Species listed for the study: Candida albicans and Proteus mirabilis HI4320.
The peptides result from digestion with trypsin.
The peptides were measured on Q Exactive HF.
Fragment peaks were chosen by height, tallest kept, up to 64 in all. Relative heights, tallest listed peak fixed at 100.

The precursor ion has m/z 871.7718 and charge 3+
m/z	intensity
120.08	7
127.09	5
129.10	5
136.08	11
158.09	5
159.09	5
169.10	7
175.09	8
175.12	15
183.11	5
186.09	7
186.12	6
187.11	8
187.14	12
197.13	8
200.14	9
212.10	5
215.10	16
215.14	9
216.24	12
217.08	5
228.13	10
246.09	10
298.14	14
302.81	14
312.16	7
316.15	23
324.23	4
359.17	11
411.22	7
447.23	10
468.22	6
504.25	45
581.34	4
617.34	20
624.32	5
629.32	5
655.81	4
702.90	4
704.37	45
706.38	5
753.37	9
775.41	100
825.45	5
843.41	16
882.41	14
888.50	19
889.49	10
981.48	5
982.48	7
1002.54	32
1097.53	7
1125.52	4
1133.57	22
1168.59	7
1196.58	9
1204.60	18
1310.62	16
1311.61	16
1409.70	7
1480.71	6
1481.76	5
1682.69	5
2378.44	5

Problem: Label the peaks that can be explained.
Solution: 175.12 (y1+), 447.23 (y4+), 504.25 (y5+), 617.34 (y6+), 704.37 (y7+), 775.41 (y8+), 888.50 (y9+), 1002.54 (y10+), 1133.57 (y11+), 1204.60 (y12+), 215.10 (b2+), 316.15 (b3+), 843.41 (b7+), 1196.58 (b12+), 1310.62 (b13+), 655.81 (b13++), 1409.70 (b14+), 1480.71 (b15+), 158.09 (y1-NH3+), 359.17 (y3-NH3+), 298.14 (b3-H2O+), 411.22 (b4-H2O+), 187.11 (a2+), 1168.59 (a12+), 186.09 (int AN), 187.14 (int TI-CO), 197.13 (int TI-H2O), 200.14 (int NI-CO), 212.10 (int PGG), 215.14 (int TI), 217.08 (int DT), 228.13 (int NI), 246.09 (int MN), 468.22 (int PGGAAN)

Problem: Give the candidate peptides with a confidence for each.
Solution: VDTIEERPGGAANVAMNIASLGANSR
Confidence in the match: very strong

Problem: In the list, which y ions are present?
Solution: y1, y4, y5, y6, y7, y8, y9, y10, y11 and y12.

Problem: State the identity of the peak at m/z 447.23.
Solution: m/z 447.23 = y4+; the last 4 residues (ANSR), charge 1+.